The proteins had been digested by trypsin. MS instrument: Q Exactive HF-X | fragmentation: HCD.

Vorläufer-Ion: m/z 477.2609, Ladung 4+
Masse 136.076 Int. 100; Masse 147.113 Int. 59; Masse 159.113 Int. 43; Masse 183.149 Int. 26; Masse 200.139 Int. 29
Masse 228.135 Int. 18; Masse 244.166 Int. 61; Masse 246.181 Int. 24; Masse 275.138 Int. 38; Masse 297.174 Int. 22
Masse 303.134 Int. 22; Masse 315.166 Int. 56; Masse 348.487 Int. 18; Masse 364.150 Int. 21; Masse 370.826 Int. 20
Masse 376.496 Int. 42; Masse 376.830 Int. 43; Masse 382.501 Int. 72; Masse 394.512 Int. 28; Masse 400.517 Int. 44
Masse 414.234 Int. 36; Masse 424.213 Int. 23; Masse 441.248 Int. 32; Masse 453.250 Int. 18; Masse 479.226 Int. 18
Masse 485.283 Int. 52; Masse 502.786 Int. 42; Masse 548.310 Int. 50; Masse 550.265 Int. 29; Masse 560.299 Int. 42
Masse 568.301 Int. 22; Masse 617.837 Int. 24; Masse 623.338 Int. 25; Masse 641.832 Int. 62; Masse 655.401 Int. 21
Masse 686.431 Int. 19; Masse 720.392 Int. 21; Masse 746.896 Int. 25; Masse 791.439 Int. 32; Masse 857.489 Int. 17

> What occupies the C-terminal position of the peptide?
Lysine (K)

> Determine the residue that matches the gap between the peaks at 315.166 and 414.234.
The step is 99.068; valine (V) has residue mass 99.068 and matches it.

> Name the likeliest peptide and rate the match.
SVQVPIYDFTTHSRKK, 99%

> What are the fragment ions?
immonium Y = 136.076 | y1 = 147.113 | a2 = 159.113 | b3 = 315.166 | int(DFT) = 364.150 | b4 = 414.234 | y8^2 = 502.786 | y9^2 = 560.299 | y10^2 = 641.832 | y5 = 655.401 | y12^2 = 746.896 | y7 = 857.489

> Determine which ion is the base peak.
Identity of m/z 136.076: immonium Y - the immonium ion of tyrosine.

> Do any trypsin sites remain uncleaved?
2 found, after R14 and K15.